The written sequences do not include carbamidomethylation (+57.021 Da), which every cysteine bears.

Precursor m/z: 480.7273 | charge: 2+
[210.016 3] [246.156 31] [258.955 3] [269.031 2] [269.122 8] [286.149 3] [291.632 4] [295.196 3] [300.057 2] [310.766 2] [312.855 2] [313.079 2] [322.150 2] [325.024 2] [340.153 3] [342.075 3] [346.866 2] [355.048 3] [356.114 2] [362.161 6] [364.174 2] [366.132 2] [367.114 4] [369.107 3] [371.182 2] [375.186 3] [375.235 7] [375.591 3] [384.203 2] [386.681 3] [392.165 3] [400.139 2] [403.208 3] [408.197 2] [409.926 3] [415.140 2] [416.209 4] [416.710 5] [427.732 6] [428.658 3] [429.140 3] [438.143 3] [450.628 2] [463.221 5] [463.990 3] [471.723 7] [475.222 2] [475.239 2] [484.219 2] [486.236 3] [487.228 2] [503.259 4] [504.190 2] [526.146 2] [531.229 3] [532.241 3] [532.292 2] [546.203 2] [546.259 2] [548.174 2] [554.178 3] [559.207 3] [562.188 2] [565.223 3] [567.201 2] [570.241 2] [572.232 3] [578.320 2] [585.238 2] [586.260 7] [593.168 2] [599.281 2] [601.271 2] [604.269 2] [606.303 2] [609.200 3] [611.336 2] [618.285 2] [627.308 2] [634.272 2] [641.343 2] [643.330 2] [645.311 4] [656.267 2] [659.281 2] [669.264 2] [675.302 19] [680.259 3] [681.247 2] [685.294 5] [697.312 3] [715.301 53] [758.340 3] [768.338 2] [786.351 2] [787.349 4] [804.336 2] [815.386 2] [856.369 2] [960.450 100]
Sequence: ERAENDAR
P(correct): 0.99
PTMs: none | Theoretical neutral mass: 959.4421 Da | Precursor error: -2.1 ppm | Explained intensity: 53% | Backbone bonds with an ion: 6 of 7 | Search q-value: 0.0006
Ions assigned:
- 246.156: y2+
- 269.122: b2-NH3+
- 286.149: b2+
- 291.632: b5-H2O++
- 416.209: y7++
- 471.723: prec-H2O++
- 475.222: y4+
- 486.236: b4+
- 586.260: y5-H2O+
- 604.269: y5+
- 675.302: y6+
- 715.301: b6+
- 758.340: a7+
- 768.338: b7-H2O+
- 786.351: b7+
- 960.450: prec+

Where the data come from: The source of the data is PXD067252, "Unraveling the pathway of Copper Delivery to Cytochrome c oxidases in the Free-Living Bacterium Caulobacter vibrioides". Species: Caulobacter vibrioides NA1000. Experimental condition: strain: NA1000; material: whole cells. Digested with trypsin. Data acquired on timsTOF Pro.